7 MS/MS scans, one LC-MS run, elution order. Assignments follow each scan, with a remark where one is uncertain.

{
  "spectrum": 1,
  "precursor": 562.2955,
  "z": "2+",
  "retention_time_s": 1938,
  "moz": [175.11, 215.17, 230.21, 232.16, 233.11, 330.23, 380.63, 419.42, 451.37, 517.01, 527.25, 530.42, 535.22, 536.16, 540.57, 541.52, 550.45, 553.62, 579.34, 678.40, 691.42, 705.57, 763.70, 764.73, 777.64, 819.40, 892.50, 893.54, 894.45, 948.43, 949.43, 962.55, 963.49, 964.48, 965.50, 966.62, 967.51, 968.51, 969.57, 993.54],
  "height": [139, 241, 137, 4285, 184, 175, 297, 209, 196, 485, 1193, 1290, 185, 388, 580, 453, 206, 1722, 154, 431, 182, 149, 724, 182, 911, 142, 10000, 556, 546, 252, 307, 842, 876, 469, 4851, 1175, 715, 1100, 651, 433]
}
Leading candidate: (tmtpro)-NC(cam)VVDGR
Match probability: 99%
Formula: C39[13C]7H79N13[15N]2O15S | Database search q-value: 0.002 | Neutral mass: 1122.576 Da | Order not shown by the fragments: none
Marked peaks:
mz,ion
175.11,y1
232.16,y2
419.42,b1
579.34,b2
678.40,b3
777.64,b4
892.50,b5
949.43,b6
215.17,y2-NH3
527.25,y5-H2O
553.62,parent-H2O++
893.54,b5 13C

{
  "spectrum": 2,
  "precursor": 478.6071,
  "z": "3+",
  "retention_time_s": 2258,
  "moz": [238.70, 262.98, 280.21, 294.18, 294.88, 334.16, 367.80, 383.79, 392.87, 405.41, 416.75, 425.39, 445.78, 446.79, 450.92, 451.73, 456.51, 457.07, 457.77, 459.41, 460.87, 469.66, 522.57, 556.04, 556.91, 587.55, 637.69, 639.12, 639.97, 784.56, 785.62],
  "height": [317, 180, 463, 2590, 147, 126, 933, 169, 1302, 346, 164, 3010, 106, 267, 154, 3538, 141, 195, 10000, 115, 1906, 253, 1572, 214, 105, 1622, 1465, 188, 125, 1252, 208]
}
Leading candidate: (tmtpro)-ATC(cam)FQAK(tmtpro)
Match probability: 90%
Formula: C51[13C]14H106N12[15N]4O17S | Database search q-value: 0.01 | Neutral mass: 1432.799 Da | Order not shown by the fragments: A1-C3
Marked peaks:
mz,ion
451.73,y1
522.57,y2
637.69,b3
784.56,b4
392.87,b4++
785.62,b4 13C

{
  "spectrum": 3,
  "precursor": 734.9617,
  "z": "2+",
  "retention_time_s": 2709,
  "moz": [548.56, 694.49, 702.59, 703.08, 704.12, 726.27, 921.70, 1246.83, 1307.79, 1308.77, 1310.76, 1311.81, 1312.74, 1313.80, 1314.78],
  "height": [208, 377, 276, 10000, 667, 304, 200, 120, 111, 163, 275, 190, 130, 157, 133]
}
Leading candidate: (tmtpro)-RVTIM(ox)PK(tmtpro)
Match probability: 60%
Alternative assignments: something unlisted [40%]
Neutral mass: 1467.909 Da
Marked peaks:
mz,ion
548.56,y2

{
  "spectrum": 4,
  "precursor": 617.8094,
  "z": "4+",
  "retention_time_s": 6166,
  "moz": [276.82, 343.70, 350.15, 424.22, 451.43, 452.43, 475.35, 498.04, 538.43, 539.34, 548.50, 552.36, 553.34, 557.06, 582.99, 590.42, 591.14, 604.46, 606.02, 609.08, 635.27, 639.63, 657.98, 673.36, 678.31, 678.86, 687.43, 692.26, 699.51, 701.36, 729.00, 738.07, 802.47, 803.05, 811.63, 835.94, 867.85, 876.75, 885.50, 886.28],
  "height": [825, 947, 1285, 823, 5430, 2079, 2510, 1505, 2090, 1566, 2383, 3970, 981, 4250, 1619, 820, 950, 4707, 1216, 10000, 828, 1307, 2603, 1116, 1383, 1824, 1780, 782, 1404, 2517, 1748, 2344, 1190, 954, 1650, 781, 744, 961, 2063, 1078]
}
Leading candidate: (tmtpro)-LDGPC(cam)FTSEDEDVFTK(tmtpro)
Match probability: 90%
Formula: C96[13C]14H168N20[15N]4O37S | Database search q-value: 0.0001 | Neutral mass: 2467.208 Da | Order not shown by the fragments: L1-G3, P4-C5, T7-D12
Marked peaks:
mz,ion
451.43,y1
552.36,y2
276.82,y2++
699.51,y3
738.07,y10++
811.63,y11++
590.42,b3
835.94,b12++
885.50,b13++
582.99,b8-H2O++
687.43,b4 or y9++
452.43,y1 13C
553.34,y2 13C

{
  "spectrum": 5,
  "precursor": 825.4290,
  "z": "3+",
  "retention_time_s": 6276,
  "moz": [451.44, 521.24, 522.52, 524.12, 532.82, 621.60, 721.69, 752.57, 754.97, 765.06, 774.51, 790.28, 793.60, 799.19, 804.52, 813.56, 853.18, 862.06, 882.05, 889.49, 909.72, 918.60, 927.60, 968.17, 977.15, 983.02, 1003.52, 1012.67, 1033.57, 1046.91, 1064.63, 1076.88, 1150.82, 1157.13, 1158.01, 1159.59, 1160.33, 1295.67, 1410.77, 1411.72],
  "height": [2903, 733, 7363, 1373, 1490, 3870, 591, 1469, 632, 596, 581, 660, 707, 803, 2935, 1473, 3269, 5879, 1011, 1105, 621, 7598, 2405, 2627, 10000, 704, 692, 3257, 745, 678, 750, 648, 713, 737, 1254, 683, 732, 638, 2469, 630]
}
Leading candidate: (tmtpro)-LDQLDGSFDDPNTMVAK(tmtpro)
Match probability: 99%
Formula: C95[13C]14H174N22[15N]4O36S | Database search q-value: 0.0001 | Neutral mass: 2473.265 Da | Order not shown by the fragments: L1-L4, F8-D9, P11-T13
Marked peaks:
mz,ion
451.44,y1
522.52,y2
621.60,y3
752.57,y4
1064.63,y7
532.82,y7++
721.69,y10++
765.06,y11++
793.60,y12++
774.51,b4
889.49,b5
1033.57,b7
1295.67,b9
1410.77,b10
862.06,b13++
927.60,b14++
977.15,b15++
1012.67,b16++
853.18,b13-H2O++
968.17,b15-H2O++
1003.52,b16-H2O++
918.60,b14-H2O++ or a6
1411.72,b10 13C

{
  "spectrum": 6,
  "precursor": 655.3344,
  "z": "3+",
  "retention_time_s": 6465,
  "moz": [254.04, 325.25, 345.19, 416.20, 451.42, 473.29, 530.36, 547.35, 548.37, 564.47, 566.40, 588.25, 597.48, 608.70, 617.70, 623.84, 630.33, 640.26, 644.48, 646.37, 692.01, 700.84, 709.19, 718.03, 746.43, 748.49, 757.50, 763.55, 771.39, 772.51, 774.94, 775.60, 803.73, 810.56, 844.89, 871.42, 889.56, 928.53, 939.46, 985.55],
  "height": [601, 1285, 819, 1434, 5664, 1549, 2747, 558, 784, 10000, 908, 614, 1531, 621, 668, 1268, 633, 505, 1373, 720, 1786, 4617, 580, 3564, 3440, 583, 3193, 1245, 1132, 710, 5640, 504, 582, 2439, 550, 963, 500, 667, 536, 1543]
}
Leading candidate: (ac)-AAC(cam)AGGPGSWSENILK(tmtpro)
Match probability: 90%
Formula: C79[13C]7H135N21[15N]2O27S | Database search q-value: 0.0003 | Neutral mass: 1962.981 Da | Order not shown by the fragments: A1-C3, P7-S9, W10-N13
Marked peaks:
mz,ion
451.42,y1
564.47,y2
597.48,y7++
718.03,y10++
746.43,y11++
774.94,y12++
810.56,y13++
345.19,b3
416.20,b4
473.29,b5
530.36,b6
771.39,b9
644.48,b13++
700.84,b14++
757.50,b15++
547.35,y2-NH3
939.46,b10-H2O
692.01,b14-H2O++
748.49,b15-H2O++
772.51,b9 13C

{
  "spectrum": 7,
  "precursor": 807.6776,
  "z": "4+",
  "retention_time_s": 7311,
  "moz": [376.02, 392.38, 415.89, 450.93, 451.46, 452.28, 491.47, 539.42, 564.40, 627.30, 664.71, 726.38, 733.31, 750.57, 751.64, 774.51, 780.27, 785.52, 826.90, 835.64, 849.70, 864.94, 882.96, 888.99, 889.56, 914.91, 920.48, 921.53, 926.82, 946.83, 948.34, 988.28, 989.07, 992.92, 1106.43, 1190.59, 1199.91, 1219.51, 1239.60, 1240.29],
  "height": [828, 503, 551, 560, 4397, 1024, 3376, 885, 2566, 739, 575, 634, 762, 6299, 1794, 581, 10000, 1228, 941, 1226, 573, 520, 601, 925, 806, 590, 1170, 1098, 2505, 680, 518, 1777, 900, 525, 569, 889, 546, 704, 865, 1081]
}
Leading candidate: (tmtpro)-SVPSQPQESTNVGLYEGDWVWLK(tmtpro)
Match probability: 90%
Formula: C135[13C]14H225N31[15N]4O44 | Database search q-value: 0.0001 | Neutral mass: 3226.681 Da | Order not shown by the fragments: P3-S9, T10-V12, G13-L14, E16-W19
Marked peaks:
mz,ion
451.46,y1
564.40,y2
750.57,y3
376.02,y3++
849.70,y4
835.64,y11++
992.92,y14++
392.38,b1
491.47,b2
780.27,b12++
864.94,b14++
946.83,b15++
1239.60,b20++
785.52,b5-H2O
452.28,y1 13C
751.64,y3 13C

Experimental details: Sample source (organism): Mus musculus. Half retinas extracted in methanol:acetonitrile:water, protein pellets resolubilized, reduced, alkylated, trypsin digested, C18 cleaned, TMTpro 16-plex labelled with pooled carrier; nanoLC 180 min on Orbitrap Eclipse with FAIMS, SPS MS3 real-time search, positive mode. Sample details: material: retina; mixed conditions: nine mouse strains at 4, 12 and 18 months, both sexes, plus pooled carrier channel. Proteins were subjected to digestion with trypsin. Note that the data were acquired on Orbitrap Eclipse with CID fragmentation. Fragments were measured at unit resolution, so match them within 0.5 m/z.